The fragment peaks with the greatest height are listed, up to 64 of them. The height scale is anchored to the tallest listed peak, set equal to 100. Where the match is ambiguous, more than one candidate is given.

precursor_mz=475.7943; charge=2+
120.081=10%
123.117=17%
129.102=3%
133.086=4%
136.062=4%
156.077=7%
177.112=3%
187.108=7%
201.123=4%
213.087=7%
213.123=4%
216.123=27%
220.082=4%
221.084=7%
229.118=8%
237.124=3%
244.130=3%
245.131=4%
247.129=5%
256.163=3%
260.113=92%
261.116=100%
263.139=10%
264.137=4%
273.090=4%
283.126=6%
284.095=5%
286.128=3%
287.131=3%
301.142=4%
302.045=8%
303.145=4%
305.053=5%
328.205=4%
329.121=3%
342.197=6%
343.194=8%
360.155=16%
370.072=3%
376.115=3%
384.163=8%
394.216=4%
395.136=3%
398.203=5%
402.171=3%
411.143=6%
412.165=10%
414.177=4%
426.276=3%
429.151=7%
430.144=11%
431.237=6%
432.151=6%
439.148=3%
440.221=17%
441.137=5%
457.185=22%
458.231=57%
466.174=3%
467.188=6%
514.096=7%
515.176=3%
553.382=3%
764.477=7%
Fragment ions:
y(2) 187.108
y(3) 244.130
y(5) 398.203
b(5) 553.382
b(8) 764.477
Suggested sequence: VARLLGPGPA
Confidence: fairly high, 85%
Competing matches: other (very low, 15%)
Modified residues: none; Formula: C43H75N13O11; Calculated monoisotopic mass: 949.5709 Da; Mass error: +3.3 ppm; Explained intensity: 4%; Source protein: Alpha-N-acetylglucosaminidase (NAGLU, P54802); Taxon: Homo sapiens

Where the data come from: Species: Homo sapiens. Sample conditions: strain: A375; material: melanoma cells; genotype: wild type; extract: MHC class I immunopeptides (mild acid elution); method: Orbitrap Astral, data dependent acquisition. Proteolytic digestion was not part of the sample preparation. The spectra were recorded with HCD fragmentation.